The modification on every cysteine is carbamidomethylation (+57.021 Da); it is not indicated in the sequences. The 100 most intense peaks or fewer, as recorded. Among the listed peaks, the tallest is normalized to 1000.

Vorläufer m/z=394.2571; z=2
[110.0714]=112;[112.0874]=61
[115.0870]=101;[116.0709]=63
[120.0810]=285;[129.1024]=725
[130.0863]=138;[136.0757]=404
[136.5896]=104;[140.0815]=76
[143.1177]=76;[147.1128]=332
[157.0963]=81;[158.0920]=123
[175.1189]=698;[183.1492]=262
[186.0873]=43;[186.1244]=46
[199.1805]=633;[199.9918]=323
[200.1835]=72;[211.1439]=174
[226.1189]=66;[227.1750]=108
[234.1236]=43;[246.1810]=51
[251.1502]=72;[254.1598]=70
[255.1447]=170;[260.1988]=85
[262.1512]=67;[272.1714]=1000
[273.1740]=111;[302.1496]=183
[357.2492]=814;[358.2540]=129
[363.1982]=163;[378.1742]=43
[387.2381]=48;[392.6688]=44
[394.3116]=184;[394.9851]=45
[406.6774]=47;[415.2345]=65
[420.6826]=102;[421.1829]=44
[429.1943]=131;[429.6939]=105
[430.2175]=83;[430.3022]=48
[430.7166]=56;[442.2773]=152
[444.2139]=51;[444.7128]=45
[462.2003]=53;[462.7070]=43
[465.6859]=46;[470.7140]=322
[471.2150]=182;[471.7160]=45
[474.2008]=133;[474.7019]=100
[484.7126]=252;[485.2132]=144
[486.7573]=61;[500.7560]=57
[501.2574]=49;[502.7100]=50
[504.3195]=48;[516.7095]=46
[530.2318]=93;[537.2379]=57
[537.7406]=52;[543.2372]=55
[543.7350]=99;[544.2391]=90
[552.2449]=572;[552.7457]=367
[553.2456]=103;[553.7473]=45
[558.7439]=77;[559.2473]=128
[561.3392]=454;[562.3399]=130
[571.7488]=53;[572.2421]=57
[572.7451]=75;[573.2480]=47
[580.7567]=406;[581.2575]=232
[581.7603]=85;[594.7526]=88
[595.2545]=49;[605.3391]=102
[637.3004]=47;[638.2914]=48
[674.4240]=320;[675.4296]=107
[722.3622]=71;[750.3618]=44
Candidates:
1. LLGFPIK, 0.99
Mods: none
Calculated monoisotopic mass: 786.5004 Da
Share of listed intensity explained: 31%
Backbone bonds with an ion: 6 of 6
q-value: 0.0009
Protein: Clustered mitochondria protein homolog (GEV33_011257, A0A8J6LG08)
Residues: 2823-2829
Taxon: Tenebrio molitor
Measured neutral mass: 786.500 Da
Stretches of unproven order: none
Explained peaks: {"147.1128": "y_1 +K", "260.1988": "y_2 +I", "357.2492": "y_3 +P", "504.3195": "y_4 +F", "561.3392": "y_5 +G", "674.4240": "y_6 +L", "227.1750": "b_2 +LL", "129.1024": "y_1-H2O", "130.0863": "y_1-NH3", "199.1805": "a_2", "302.1496": "GFP internal", "415.2345": "LGFP internal", "120.0810": "immonium F", "200.1835": "a_2 M+1", "358.2540": "y_3 M+1", "562.3399": "y_5 M+1", "675.4296": "y_6 M+1"}

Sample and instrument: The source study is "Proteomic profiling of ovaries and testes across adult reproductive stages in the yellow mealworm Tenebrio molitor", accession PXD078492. The material is from Tenebrio molitor. Digestion enzyme: trypsin. Mass spectrometer Q Exactive HF, fragmentation HCD.